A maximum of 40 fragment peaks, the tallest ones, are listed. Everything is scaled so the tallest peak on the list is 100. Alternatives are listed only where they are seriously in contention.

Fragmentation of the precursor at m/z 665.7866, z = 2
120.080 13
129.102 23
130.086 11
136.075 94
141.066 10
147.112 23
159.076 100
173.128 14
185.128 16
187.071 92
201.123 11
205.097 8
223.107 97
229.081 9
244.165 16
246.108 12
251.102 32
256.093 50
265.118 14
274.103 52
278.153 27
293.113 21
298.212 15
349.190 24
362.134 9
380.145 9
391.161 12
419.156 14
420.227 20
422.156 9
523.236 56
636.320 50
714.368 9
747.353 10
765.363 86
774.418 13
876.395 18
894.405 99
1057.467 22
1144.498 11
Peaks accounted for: no ion series assigned
Match: unknown
Observed mass: 1329.559 Da

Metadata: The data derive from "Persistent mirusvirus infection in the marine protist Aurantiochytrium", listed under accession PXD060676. Recorded for this sample: organism: Aurantiochytrium limacinum; strain: ATCC MYA-1381. Enzyme used for proteolysis: trypsin. Peptides were fragmented with HCD and the spectra were recorded on Orbitrap Fusion Lumos.